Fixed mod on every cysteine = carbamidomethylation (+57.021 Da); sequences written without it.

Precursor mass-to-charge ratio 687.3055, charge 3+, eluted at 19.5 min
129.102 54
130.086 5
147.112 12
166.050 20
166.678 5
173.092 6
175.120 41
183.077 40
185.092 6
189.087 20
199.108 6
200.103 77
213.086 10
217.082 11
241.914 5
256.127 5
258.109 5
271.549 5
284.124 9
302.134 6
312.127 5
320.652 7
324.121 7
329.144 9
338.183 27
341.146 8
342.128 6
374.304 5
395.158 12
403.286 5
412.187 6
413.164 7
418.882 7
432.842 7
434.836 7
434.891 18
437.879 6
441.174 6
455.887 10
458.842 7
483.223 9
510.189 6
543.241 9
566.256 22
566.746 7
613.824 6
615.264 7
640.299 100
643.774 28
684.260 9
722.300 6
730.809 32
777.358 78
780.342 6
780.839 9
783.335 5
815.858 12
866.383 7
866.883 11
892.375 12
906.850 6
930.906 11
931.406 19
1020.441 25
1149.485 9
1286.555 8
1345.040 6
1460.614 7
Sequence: AQETAVSSHEQDHPACHR
Estimated probability: 0.99
PTMs: only the fixed ones; Chemical formula: C82H126N30O31S; Calculated monoisotopic mass: 2058.8926 Da; Error: +1.0 ppm; Intensity explained: 62%; Residues whose order the peaks leave open: A1-Q2, A15-H17
Explained peaks: y1 +R = 175.120 | y4 +ACH = 543.241 | y5 +P = 640.299 | y5²⁺ = 320.652 | y6 +H = 777.358 | y7 +D = 892.375 | y8 +Q = 1020.441 | y9 +E = 1149.485 | y10 +H = 1286.555 | y10²⁺ = 643.774 | y12 +SS = 1460.614 | y12²⁺ = 730.809 | y13²⁺ +V = 780.342 | y14²⁺ +A = 815.858 | y15²⁺ +T = 866.383 | y16²⁺ +E = 930.906 | b2 +AQ = 200.103 | b3 +E = 329.144 | y12-NH3²⁺ = 722.300 | b2-NH3 = 183.077 | b4-NH3 = 413.164 | b5-H2O = 483.223 | int(TA) = 173.092 | int(QE) = 258.109 | int(ETA-H2O) = 284.124 | int(ETA) = 302.134 | int(SSHE) = 441.174 | y13²⁺+i = 780.839 | y15²⁺+i = 866.883 | y16²⁺+i = 931.406

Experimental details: Digestion enzyme: trypsin. The spectra come from Q Exactive, and fragmentation was by HCD.